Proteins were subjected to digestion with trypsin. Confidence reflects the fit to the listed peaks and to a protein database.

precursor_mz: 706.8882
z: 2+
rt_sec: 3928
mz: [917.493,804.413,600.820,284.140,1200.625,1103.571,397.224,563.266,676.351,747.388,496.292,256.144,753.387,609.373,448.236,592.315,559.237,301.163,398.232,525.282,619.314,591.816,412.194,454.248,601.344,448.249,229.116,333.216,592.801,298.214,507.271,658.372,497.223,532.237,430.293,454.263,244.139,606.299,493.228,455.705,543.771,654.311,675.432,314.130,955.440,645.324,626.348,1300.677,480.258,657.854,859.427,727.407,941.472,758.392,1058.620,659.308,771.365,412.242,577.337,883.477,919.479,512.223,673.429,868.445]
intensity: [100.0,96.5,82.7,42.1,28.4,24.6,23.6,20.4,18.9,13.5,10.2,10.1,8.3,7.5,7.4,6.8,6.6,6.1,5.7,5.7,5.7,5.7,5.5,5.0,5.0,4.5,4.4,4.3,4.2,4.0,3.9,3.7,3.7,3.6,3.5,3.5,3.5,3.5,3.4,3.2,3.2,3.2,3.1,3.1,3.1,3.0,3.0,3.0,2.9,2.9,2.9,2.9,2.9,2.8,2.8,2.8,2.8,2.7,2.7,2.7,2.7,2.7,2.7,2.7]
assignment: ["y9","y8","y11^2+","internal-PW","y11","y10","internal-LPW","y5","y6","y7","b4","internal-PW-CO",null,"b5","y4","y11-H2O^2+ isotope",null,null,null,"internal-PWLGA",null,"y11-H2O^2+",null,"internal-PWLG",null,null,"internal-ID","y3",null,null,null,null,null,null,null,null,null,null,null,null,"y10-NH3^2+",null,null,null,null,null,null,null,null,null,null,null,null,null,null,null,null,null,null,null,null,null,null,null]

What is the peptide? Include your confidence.
  VLPWLGAIDDSVK (good)

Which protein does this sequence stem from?
TATA-binding protein-associated factor 172 (BTAF1, O14981), residues 1149 to 1161.